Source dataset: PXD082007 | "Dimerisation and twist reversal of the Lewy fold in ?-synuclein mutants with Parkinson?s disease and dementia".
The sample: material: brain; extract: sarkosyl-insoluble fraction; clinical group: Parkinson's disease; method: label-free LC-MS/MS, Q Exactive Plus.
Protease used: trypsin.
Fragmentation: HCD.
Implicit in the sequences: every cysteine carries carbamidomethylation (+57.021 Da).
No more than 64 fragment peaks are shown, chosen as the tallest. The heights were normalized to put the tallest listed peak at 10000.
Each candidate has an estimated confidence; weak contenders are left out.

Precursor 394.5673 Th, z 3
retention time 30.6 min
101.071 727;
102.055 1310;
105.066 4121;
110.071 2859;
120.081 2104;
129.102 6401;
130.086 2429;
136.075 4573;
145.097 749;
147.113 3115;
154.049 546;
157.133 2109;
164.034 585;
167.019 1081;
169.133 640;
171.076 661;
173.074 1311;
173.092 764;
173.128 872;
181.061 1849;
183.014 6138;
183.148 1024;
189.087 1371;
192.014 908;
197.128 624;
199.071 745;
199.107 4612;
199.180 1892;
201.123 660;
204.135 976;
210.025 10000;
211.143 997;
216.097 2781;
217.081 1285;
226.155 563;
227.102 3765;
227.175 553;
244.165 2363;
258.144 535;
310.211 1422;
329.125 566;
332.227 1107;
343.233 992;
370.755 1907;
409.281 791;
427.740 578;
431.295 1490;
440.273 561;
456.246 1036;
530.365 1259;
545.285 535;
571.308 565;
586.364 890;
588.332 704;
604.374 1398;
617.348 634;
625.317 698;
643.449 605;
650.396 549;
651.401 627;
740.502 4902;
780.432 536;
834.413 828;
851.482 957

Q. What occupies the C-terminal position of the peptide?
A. Lysine, i.e. K.

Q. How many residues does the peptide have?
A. Length: 11 residues.

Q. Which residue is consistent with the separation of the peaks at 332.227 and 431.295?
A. The separation is 99.068, consistent with valine (V) at residue mass 99.068.

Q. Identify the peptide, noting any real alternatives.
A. SQPEPLVVKGK
Est. probability: 0.99

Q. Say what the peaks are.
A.
ion	m/z
Imm-Q	101.07
Imm-E	102.06
y1-H2O	129.10
y1-NH3	130.09
y1	147.11
b2-NH3	199.07
y2	204.14
b2	216.10
y3	332.23
y7^2+	370.76
y4	431.30
y5	530.37
y6	643.45
y7	740.50

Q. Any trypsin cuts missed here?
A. n = 1; after K9.